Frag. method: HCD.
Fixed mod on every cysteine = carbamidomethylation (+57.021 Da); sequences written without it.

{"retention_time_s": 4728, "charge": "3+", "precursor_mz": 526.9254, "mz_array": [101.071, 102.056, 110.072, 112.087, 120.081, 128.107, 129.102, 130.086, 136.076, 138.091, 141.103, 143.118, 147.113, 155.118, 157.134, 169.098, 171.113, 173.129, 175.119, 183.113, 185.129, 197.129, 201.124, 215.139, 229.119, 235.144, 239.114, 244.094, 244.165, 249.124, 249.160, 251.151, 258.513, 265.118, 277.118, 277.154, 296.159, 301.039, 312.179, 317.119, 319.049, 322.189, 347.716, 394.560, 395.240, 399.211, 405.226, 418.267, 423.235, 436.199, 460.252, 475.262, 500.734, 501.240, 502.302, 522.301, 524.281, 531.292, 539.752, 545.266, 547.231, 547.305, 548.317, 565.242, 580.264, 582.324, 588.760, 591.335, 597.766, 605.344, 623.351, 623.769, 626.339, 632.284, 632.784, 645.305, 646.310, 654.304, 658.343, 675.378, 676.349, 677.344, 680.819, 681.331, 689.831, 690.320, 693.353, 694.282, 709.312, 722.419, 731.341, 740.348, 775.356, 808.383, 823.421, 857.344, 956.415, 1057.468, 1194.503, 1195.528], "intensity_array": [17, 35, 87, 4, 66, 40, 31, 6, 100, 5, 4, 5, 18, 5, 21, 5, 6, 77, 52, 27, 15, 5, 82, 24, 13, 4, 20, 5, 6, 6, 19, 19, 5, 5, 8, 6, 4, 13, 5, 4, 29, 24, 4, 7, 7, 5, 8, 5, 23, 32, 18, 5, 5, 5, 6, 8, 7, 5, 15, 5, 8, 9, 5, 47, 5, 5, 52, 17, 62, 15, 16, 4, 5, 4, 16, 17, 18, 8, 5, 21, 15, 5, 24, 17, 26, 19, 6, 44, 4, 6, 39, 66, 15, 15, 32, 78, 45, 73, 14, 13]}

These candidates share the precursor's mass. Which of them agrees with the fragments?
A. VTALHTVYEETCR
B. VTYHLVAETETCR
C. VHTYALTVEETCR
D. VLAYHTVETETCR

A = VTALHTVYEETCR.

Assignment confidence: very high, 99%
Ion assignments:
- 175.119: y1+
- 436.199: y3+
- 565.242: y4+
- 694.282: y5+
- 857.344: y6+
- 956.415: y7+
- 1057.468: y8+
- 597.766: y9++
- 654.304: y10++
- 689.831: y11++
- 740.348: y12++
- 201.124: b2+
- 522.301: b5+
- 623.351: b6+
- 312.179: b6++
- 722.419: b7+
- 547.231: y4-H2O+
- 588.760: y9-H2O++
- 645.305: y10-H2O++
- 680.819: y11-H2O++
- 731.341: y12-H2O++
- 183.113: b2-H2O+
- 605.344: b6-H2O+
- 173.129: a2+
- 244.165: a3+
- 157.134: internal AL-CO
- 185.129: internal AL
- 239.114: internal HT
- 251.151: internal LH
- 322.189: internal ALH
- 423.235: internal TALH
- 102.056: E immonium
- 110.072: H immonium
- 112.087: R-NH3 immonium
- 136.076: Y immonium